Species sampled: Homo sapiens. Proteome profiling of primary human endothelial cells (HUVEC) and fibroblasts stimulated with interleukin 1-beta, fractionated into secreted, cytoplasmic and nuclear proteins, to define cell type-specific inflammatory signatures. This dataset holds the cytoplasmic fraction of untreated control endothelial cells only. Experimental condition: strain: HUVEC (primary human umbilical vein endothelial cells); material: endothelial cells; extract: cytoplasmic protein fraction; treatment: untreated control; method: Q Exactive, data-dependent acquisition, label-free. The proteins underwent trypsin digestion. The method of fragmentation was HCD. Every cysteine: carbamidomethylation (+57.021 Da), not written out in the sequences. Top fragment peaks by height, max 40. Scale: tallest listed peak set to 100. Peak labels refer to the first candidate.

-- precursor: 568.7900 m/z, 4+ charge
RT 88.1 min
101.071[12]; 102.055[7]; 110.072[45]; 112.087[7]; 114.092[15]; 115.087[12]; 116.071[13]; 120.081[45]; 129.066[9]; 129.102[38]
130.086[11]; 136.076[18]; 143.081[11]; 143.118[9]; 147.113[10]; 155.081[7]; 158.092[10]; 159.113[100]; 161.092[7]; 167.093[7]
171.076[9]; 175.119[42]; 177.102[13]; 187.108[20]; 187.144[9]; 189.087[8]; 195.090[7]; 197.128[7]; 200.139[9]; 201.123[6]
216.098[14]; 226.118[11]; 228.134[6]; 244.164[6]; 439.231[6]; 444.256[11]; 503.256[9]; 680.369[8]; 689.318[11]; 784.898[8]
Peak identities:
- y1, 175.119
- y14++, 784.898
- b2, 187.108
- y1-NH3, 158.092
- a2, 159.113
- internal-AG-CO, 101.071
- internal-AG, 129.066
- internal-ST-CO, 161.092
- internal-GH-CO, 167.093
- internal-ST-H2O, 171.076
- internal-ST, 189.087
- internal-GH, 195.090
- E immonium, 102.055
- H immonium, 110.072
- R-NH3 immonium, 112.087
- F immonium, 120.081
Leading candidate: SVSTTN[+0.9840]IAGHFNDESPLGLRR
Probability: 50%
Alternatives: SVSTTNIAGHFNDESPLGLRR isolated at M+1, 5%
Deamidation and a 13C precursor both add about 1 Da.